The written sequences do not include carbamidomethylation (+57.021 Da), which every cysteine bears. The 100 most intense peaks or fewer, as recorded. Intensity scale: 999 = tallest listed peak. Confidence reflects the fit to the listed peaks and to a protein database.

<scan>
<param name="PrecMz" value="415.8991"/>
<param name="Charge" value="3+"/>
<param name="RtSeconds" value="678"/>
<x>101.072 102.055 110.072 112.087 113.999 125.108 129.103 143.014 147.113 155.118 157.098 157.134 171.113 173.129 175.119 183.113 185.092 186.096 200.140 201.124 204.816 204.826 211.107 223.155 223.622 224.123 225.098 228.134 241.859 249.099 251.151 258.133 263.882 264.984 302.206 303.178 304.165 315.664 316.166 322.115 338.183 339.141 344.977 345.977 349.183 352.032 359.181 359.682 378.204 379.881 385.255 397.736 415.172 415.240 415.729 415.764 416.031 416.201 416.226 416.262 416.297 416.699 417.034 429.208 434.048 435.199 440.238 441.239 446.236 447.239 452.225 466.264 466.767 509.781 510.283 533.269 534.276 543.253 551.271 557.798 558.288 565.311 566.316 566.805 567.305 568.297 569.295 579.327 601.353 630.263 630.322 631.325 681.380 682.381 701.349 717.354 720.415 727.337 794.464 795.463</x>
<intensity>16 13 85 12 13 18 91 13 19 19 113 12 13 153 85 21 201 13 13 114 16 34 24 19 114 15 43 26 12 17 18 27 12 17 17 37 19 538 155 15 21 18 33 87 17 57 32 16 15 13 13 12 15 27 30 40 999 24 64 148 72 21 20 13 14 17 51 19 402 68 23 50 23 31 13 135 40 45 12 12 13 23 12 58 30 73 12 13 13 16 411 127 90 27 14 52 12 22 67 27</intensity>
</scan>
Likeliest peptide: LNSHLIQHQR (very strong)
Chemical formula: C53H88N20O15
Precursor mass error: +1.3 ppm
Intensity explained: 17%
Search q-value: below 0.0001
From protein: Zinc finger protein 655 (ZNF655, Q8N720)
Neutral mass: 1244.675 Da
Peak labels:
mz,ion
101.072,immonium Q
110.072,immonium H
112.087,immonium R-NH3
175.119,y1
200.140,a2
211.107,b2-NH3
228.134,b2
303.178,y2
378.204,y9+++
397.736,y6++
435.199,b4-NH3
440.238,y3
441.239,y3 M+1
452.225,b4
466.264,y7++
466.767,y7++ M+1
509.781,y8++
510.283,y8++ M+1
551.271,y4-NH3
557.798,y9-H2O++
558.288,y9-NH3++
565.311,b5
566.316,b5 M+1
566.805,y9++
567.305,y9++ M+1
568.297,y4
569.295,y4 M+1
681.380,y5
682.381,y5 M+1
794.464,y6
795.463,y6 M+1

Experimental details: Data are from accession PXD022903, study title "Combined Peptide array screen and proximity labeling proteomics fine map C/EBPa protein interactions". The sample was sourced from Homo sapiens. Sample conditions: strain: NB4; material: cells; extract: neutravidin pulldown of biotinylated proteins; method: BioID, label-free DDA, Q Exactive HF-X. enzyme=trypsin. Fragmentation was carried out by HCD.